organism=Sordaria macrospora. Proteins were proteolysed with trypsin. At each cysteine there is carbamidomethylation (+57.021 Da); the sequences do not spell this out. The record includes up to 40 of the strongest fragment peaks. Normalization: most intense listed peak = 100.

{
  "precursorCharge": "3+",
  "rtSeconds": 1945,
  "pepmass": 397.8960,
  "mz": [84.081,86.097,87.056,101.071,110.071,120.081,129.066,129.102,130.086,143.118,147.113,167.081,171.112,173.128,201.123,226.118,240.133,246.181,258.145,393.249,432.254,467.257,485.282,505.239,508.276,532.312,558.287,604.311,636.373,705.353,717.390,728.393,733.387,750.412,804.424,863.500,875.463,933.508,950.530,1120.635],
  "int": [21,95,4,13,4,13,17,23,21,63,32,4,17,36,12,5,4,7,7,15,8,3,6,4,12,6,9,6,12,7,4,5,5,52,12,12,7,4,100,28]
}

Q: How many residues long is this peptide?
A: 11 residues.

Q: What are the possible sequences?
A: AGISLNKN(+0.98)FVK (near certain, 99%)

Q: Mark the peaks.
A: y1 = 147.113, y2 = 246.181, y3 = 393.249, y4 = 508.276, y5 = 636.373, y6 = 750.412, y7 = 863.500, y7++ = 432.254, y8 = 950.530, y9++ = 532.312, y10 = 1120.635, b2 = 129.066, y1-H2O = 129.102, y1-NH3 = 130.086, y6-NH3 = 733.387, y8-NH3 = 933.508, y8-NH3++ = 467.257, a2 = 101.071, GI-CO internal = 143.118, GI internal = 171.112, IS-CO internal = 173.128, IS internal = 201.123, GIS-H2O internal = 240.133, GIS internal = 258.145, NKN(+0.98)F internal = 505.239, imm K-NH3 = 84.081, imm L/I = 86.097, imm N = 87.056, imm F = 120.081

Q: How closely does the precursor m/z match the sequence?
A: The calculated m/z equals 397.8959; accordingly, the error equals +0.2 ppm.

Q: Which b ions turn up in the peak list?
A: b2.

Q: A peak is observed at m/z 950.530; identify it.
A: The identity of the m/z 950.530 peak is y8: the last 8 residues (SLNKNFVK), charge 1+.